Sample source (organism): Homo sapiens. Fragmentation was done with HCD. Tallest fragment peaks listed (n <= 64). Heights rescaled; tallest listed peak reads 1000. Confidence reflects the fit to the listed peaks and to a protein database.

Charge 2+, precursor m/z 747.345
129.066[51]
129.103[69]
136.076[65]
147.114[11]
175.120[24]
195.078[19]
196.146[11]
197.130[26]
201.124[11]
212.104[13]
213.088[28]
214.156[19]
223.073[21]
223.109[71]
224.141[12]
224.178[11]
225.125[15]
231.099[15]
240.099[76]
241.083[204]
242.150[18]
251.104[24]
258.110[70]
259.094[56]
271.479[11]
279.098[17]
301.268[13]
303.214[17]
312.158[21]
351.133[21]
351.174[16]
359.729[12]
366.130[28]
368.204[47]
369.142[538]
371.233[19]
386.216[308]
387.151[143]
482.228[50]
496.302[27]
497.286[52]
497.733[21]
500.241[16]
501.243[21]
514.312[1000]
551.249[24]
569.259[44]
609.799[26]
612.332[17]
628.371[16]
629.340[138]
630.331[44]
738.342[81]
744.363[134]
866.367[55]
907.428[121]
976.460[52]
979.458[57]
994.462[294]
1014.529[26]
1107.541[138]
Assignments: {"147.114": "y1", "303.214": "y2", "514.312": "y4", "629.340": "y5", "744.363": "y6", "907.428": "y7", "994.462": "y8", "497.733": "y8 2+", "1107.541": "y9", "259.094": "b2", "387.151": "b3", "500.241": "b4", "129.103": "y1-H2O", "496.302": "y4-H2O", "497.286": "y4-NH3", "976.460": "y8-H2O", "609.799": "y10-NH3 2+", "241.083": "b2-H2O", "369.142": "b3-H2O", "482.228": "b4-H2O", "569.259": "b5-H2O", "231.099": "a2", "738.342": "p-H2O 2+", "201.124": "internal-LS", "212.104": "internal-PN", "213.088": "internal-DP", "214.156": "internal-QL-CO", "223.109": "internal-SY-CO", "240.099": "internal-EQ-H2O", "242.150": "internal-QL", "251.104": "internal-SY", "258.110": "internal-EQ", "279.098": "internal-YD", "366.130": "internal-SYD", "368.204": "internal-PNR", "136.076": "Imm-Y"}
Call: EEQLSYDDPNRK (90%)
Mods: none
Elemental formula: C62H96N18O25
Share of listed intensity explained: 81%
Source protein: Intraflagellar transport protein 70A (IFT70A, Q86WT1)
Taxon: Homo sapiens
Order not shown by the fragments: P9-N10